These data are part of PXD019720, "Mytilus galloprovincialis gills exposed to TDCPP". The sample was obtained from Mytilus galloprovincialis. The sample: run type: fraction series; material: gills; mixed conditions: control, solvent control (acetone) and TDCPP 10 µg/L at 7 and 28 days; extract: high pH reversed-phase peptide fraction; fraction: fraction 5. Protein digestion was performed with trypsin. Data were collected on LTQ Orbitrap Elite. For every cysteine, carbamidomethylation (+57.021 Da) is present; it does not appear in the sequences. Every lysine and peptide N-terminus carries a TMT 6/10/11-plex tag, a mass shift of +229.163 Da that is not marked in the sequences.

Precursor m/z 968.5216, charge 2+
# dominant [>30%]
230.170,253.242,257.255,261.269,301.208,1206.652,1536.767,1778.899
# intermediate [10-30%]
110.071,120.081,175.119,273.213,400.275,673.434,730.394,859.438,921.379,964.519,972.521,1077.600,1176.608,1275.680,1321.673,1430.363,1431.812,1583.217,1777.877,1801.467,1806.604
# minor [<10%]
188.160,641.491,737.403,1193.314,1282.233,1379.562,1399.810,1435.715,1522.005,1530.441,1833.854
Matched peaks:
F immonium 120.081
y1 175.119
tag ion 230.170
a1 273.213
b1 301.208
b2 400.275
b5 730.394
b6 859.438
y9 964.519
b7 972.521
y10 1077.600
b9 1176.608
y11 1206.652
b10 1275.680
y12 1321.673
y13 1435.715
y14 1536.767
Call: AVTNDELFGVINSATR
Confidence: 99%
Next best: n/a
Formula: C81[13C]4H139N22[15N]O28
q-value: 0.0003
From protein: Dynein heavy chain, axonemal (MGAL_10B014589, A0A8B6CLV8)
Protein positions: 2137-2152
Organism: Mytilus galloprovincialis
Residues whose order the peaks leave open: F8-G9, I11-T15